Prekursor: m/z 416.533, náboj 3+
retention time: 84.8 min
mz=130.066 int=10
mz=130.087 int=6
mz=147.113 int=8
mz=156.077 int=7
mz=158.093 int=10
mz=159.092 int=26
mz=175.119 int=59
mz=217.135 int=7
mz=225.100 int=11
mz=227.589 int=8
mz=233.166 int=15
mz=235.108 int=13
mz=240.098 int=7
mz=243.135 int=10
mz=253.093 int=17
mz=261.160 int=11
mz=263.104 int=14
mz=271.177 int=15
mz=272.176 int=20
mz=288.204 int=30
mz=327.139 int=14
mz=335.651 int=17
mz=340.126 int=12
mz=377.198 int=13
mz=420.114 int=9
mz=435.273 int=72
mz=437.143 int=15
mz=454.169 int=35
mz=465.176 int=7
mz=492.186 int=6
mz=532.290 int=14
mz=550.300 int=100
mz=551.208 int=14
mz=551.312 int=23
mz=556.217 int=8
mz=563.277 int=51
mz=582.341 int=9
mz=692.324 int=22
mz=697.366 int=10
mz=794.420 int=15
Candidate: NSHDPFDFLR [0.99]
Mods: none | Chemical formula: C56H78N16O17 | Cleavages seen: 6 of 9 | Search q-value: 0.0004 | Protein match: Glucose-methanol-choline oxidoreductase N-terminal domain-containing protein (A0A8R1WIU0) | Protein positions: 118-127 | Residues the ladder does not order: N1-D4
Peak identities:
mz=130.066 int=10 n/a
mz=130.087 int=6 n/a
mz=147.113 int=8 n/a
mz=156.077 int=7 n/a
mz=158.093 int=10 y1-NH3
mz=159.092 int=26 n/a
mz=175.119 int=59 y1
mz=217.135 int=7 n/a
mz=225.100 int=11 int SH
mz=227.589 int=8 b4²⁺
mz=233.166 int=15 int FL-CO
mz=235.108 int=13 int FD-CO
mz=240.098 int=7 n/a
mz=243.135 int=10 n/a
mz=253.093 int=17 int HD
mz=261.160 int=11 int FL
mz=263.104 int=14 int FD
mz=271.177 int=15 y2-NH3
mz=272.176 int=20 n/a
mz=288.204 int=30 y2
mz=327.139 int=14 n/a
mz=335.651 int=17 n/a
mz=340.126 int=12 int SHD
mz=377.198 int=13 n/a
mz=420.114 int=9 n/a
mz=435.273 int=72 y3
mz=437.143 int=15 b4-NH3
mz=454.169 int=35 b4
mz=465.176 int=7 n/a
mz=492.186 int=6 n/a
mz=532.290 int=14 y4-H2O
mz=550.300 int=100 y4
mz=551.208 int=14 n/a
mz=551.312 int=23 n/a
mz=556.217 int=8 n/a
mz=563.277 int=51 n/a
mz=582.341 int=9 n/a
mz=692.324 int=22 n/a
mz=697.366 int=10 y5
mz=794.420 int=15 y6

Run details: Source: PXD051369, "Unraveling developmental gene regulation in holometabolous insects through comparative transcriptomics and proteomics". The sample material stems from Bombyx mori. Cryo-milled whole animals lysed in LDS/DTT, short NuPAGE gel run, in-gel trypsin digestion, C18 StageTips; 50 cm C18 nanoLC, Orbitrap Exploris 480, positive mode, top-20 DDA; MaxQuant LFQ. The sample was digested using trypsin. For these measurements the instrument was Orbitrap Exploris 480 and fragmentation was done by HCD.